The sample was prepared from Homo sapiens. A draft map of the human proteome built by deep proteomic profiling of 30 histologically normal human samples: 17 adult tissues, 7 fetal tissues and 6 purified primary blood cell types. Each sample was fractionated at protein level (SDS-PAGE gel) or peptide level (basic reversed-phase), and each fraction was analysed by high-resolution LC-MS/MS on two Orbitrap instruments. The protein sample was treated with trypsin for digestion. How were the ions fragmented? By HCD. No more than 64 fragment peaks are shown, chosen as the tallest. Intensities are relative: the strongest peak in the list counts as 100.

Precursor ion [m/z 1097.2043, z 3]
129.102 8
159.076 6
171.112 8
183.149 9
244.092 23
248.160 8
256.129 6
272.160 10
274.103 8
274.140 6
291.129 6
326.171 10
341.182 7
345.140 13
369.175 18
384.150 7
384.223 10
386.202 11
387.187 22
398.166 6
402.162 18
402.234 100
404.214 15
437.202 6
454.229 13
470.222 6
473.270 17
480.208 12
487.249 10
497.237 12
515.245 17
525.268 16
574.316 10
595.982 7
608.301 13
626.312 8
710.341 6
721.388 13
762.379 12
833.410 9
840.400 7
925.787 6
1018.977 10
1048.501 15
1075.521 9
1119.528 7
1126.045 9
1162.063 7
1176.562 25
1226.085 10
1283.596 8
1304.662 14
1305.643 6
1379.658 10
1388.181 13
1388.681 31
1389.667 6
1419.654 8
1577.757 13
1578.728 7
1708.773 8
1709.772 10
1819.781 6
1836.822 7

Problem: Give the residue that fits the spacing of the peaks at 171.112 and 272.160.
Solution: For a gap of 101.048, the match is threonine (T), with residue mass 101.048.

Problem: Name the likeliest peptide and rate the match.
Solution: LGTDQPLDQATISLQMGTN[Deamidated]KGASQAGMTAPGTK (99%)

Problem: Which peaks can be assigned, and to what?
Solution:
* 129.102 = y1-18
* 159.076 = internal GT
* 171.112 = b2
* 244.092 = internal DQ
* 248.160 = y2
* 256.129 = internal PGT
* 272.160 = b3
* 274.103 = internal GTD
* 326.171 = internal PLD
* 345.140 = internal TDQ
* 369.175 = b4-18
* 384.223 = y4-18
* 387.187 = b4
* 402.162 = internal GTDQ
* 402.234 = y4
* 454.229 = internal DQPL
* 473.270 = y5
* 487.249 = a5
* 497.237 = b5-18
* 515.245 = b5
* 525.268 = internal PLDQA
* 574.316 = y6
* 626.312 = internal PLDQAT
* 710.341 = y15^2
* 762.379 = y8
* 833.410 = y9
* 840.400 = b8
* 1018.977 = y21^2
* 1048.501 = y11
* 1075.521 = y22^2
* 1119.528 = y12
* 1126.045 = y23^2
* 1176.562 = y13
* 1304.662 = y14
* 1379.658 = y28-17^2
* 1388.181 = y28^2
* 1388.681 = y28^2+i
* 1577.757 = y17
* 1708.773 = y18
* 1709.772 = y18+i
* 1836.822 = y19

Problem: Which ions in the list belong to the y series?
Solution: y2, y4, y5, y6, y8, y9, y11, y12, y13, y14, y15, y17, y18, y19, y21, y22, y23 and y28.

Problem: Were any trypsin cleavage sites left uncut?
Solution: 1, located after K20.